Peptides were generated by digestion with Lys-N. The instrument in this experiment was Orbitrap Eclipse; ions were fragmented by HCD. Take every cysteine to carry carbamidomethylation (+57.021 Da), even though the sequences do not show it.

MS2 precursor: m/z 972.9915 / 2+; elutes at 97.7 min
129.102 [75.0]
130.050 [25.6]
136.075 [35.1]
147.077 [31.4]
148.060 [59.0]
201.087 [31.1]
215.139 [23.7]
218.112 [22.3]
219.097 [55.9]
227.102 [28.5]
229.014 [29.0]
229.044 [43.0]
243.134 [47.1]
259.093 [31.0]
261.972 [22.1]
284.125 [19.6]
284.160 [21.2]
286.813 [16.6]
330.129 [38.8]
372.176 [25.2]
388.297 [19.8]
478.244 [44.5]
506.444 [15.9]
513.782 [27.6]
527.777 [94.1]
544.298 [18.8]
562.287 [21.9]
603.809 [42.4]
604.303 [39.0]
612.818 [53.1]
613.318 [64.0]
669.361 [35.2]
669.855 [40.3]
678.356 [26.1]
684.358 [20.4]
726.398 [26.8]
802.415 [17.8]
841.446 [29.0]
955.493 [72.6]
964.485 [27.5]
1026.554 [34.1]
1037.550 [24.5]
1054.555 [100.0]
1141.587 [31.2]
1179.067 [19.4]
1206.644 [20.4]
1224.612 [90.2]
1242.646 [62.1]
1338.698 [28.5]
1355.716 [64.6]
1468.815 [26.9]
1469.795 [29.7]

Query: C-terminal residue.
Glutamate (E)

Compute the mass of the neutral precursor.
With 1.00728 as the proton mass, (m/z − 1.00728) × 2 = 1943.968 Da.

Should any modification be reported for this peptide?
None to report.

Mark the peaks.
130.050 -> y(1)-H2O | 148.060 -> y(1) | 201.087 -> y(2)-H2O | 215.139 -> internal-TL | 219.097 -> y(2) | 243.134 -> internal-EL | 259.093 -> internal-EE | 330.129 -> y(3)-H2O | 372.176 -> internal-LEE | 478.244 -> b(8)++ | 527.777 -> b(9)++ | 562.287 -> b(10)-H2O++ | 612.818 -> b(11)-H2O++ | 613.318 -> b(5) | 669.361 -> b(12)-H2O++ | 669.855 -> b(12)-NH3++ | 678.356 -> b(12)++ | 726.398 -> b(13)-NH3++ | 841.446 -> b(7) | 955.493 -> b(8) | 964.485 -> prec-NH3++ | 1026.554 -> a(9) | 1054.555 -> b(9) | 1141.587 -> b(10) | 1224.612 -> b(11)-H2O | 1242.646 -> b(11) | 1338.698 -> b(12)-NH3 | 1355.716 -> b(12) | 1468.815 -> b(13)

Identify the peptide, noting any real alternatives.
* KLQNELDNVSTLLEEAE - secure

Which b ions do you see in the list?
b5, b7, b8, b9, b10, b11, b12 and b13.

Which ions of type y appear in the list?
y1 and y2.